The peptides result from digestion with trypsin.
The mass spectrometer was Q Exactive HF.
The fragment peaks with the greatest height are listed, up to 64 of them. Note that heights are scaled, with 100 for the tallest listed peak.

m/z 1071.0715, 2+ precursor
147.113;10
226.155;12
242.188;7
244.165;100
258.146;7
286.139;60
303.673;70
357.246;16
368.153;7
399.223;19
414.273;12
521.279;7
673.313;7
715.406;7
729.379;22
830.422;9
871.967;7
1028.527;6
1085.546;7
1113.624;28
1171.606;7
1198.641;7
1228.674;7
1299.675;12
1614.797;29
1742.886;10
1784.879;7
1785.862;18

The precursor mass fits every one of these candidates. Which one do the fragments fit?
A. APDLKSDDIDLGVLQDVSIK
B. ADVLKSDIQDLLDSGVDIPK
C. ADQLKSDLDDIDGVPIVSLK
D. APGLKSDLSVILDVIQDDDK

B: ADVLKSDIQDLLDSGVDIPK.

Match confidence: 0.99
Fragment matches: 147.113 y(1), 226.155 y(2)-H2O, 242.188 internal LK, 244.165 y(2), 258.146 a(3), 286.139 b(3), 357.246 y(3), 399.223 b(4), 715.406 y(7), 729.379 b(7), 830.422 y(8), 871.967 y(16)²⁺, 1085.546 b(10), 1171.606 y(11), 1198.641 b(11), 1299.675 y(12), 1614.797 y(15), 1742.886 y(16), 1784.879 b(17)